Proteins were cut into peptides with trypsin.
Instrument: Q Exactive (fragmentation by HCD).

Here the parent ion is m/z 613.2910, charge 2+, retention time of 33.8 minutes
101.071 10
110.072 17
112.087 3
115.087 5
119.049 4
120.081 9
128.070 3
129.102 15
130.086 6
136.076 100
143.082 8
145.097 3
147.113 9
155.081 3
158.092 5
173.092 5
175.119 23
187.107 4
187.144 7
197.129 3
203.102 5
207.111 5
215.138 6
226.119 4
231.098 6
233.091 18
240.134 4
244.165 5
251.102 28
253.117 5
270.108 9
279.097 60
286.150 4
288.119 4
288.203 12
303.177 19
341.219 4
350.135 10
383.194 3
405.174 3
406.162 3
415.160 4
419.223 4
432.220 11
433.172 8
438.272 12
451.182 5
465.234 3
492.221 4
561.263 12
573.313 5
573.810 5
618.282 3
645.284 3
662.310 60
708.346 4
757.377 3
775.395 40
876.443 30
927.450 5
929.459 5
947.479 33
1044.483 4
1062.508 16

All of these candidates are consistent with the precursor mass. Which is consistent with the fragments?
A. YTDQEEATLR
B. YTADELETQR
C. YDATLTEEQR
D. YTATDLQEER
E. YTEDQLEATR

Answer: C
Number of matched b and y ions: 3 for A, 5 for B, 12 for C, 3 for D and 2 for E.

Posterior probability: 99%
Fragment annotation:
  175.12 y1 +R
  303.18 y2 +Q
  432.22 y3 +E
  561.26 y4 +E
  662.31 y5 +T
  775.40 y6 +L
  876.44 y7 +T
  947.48 y8 +A
  1062.51 y9 +D
  279.10 b2 +YD
  350.14 b3 +A
  451.18 b4 +T
  158.09 y1-NH3
  286.15 y2-NH3
  645.28 y5-NH3
  757.38 y6-H2O
  929.46 y8-H2O
  465.23 y8-H2O++
  433.17 b4-H2O
  251.10 a2
  145.10 internal AT-CO
  155.08 internal AT-H2O
  173.09 internal AT
  187.14 internal TL-CO
  197.13 internal TL-H2O
  203.10 internal TE-CO
  215.14 internal TL
  231.10 internal TE
  270.11 internal DAT-H2O
  288.12 internal DAT
  101.07 immonium Q
  112.09 immonium R-NH3
  136.08 immonium Y